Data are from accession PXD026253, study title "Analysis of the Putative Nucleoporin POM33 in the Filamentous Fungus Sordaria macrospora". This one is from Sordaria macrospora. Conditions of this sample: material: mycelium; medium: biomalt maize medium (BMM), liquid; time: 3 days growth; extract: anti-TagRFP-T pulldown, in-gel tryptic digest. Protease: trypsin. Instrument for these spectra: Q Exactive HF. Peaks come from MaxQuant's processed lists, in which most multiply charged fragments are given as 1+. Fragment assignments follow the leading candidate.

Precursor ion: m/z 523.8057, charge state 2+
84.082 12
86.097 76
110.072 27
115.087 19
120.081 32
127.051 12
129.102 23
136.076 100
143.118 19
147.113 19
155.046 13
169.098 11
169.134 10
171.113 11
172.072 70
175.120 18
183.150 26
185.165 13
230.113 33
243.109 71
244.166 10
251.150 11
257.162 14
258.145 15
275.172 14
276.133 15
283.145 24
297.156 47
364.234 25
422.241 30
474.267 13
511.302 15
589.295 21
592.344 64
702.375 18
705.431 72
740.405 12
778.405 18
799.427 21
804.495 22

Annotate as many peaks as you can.
147.11 -> y1, 275.17 -> y2, 422.24 -> y3, 592.34 -> y5, 705.43 -> y6, 804.50 -> y7, 172.07 -> b2, 243.11 -> b3, 129.10 -> y1-H2O, 257.16 -> y2-H2O, 258.15 -> y2-NH3, 155.05 -> b2-NH3, 143.12 -> internal AV-CO, 171.11 -> internal AV, 276.13 -> internal FQ, 84.08 -> Imm-K-NH3, 86.10 -> Imm-L/I, 120.08 -> Imm-F

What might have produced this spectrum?
GNAVLGIFQK, confident